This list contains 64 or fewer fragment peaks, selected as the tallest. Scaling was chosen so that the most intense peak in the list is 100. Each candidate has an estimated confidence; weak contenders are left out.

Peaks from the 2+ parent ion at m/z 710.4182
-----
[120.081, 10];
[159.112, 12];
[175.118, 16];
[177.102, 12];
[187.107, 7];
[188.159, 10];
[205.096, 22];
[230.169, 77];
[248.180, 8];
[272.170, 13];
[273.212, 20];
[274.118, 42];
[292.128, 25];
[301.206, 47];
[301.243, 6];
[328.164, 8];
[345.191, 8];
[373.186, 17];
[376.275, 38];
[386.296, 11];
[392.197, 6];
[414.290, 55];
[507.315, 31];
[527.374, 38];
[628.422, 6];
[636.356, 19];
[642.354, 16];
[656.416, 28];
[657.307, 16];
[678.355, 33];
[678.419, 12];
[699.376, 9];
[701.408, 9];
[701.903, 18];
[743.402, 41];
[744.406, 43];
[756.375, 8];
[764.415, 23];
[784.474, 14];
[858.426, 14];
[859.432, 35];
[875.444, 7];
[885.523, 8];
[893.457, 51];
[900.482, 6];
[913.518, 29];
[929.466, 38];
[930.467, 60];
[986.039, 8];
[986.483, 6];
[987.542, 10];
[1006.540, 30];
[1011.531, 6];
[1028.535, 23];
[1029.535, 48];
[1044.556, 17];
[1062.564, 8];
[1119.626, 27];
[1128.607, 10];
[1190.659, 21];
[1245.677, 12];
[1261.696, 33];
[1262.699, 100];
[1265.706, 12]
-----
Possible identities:
- [TMT6plex]-ALIEQEMK[TMT6plex]	confident
Mods: a TMT 6/10/11-plex tag on the N-terminus and a TMT 6/10/11-plex tag on K8; Molecular formula: C57[13C]8H112N12[15N]2O18S; Calculated monoisotopic mass: 1418.8209 Da; Intensity explained: 42%; Bonds covered: 7 of 7; Species: Felis catus
Matched peaks: 230.169 (cleaved tag), 414.290 (b2), 893.457 (y5), 301.206 (b1), 527.374 (b3), 376.275 (y1), 507.315 (y2), 1006.540 (y6), 913.518 (b6), 656.416 (b4), 1119.626 (y7), 764.415 (y4), 273.212 (a1), 636.356 (y3), 701.903 (precursor-NH3^2), 1044.556 (b7), 784.474 (b5), 386.296 (a2), 701.408 (precursor-H2O^2), 885.523 (a6), 875.444 (y5-H2O), 628.422 (a4)

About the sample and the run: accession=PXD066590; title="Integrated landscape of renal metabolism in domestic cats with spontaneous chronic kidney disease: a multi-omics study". The material is from Felis catus. Sample conditions: material: kidney cortex. Protein cleavage by trypsin. Instrument used: Orbitrap Fusion Lumos.